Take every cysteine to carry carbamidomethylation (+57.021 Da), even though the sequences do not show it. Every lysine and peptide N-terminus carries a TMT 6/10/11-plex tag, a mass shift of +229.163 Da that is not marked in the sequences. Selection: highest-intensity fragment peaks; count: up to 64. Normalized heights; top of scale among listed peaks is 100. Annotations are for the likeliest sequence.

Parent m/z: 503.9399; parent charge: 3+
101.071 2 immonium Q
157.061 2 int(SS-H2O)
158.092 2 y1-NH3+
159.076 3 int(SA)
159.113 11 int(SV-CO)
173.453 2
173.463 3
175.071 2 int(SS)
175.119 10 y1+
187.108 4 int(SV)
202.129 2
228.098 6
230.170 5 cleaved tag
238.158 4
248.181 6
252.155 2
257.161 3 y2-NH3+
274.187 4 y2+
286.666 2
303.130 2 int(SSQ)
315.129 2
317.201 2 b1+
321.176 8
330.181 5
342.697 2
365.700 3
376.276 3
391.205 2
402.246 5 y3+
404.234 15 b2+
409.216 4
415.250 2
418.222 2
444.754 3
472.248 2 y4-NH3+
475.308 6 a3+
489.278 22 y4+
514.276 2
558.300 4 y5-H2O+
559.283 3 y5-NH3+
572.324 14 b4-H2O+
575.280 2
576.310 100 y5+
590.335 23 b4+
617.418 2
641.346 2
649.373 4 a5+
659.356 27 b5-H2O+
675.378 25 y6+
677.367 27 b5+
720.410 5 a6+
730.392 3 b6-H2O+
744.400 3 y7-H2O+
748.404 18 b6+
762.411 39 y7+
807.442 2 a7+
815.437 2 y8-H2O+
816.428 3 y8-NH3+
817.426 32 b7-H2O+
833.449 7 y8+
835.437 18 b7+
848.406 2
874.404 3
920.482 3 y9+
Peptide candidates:
#1 SSVSSASVSSQVR: very strong
Modifications: only the fixed ones
Organism: Homo sapiens
Measured neutral mass: 1508.798 Da
Order taken from the database: V3-S4

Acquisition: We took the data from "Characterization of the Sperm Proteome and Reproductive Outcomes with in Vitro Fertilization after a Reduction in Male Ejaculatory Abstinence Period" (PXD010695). Sample: Homo sapiens. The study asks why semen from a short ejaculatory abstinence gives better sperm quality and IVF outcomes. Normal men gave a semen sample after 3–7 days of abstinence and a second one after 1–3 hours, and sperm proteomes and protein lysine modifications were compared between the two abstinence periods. The sample: material: sperm from semen; clinical group: normal. Peptides were produced with trypsin as the protease. MS2 spectra: HCD, acquired on Orbitrap Fusion.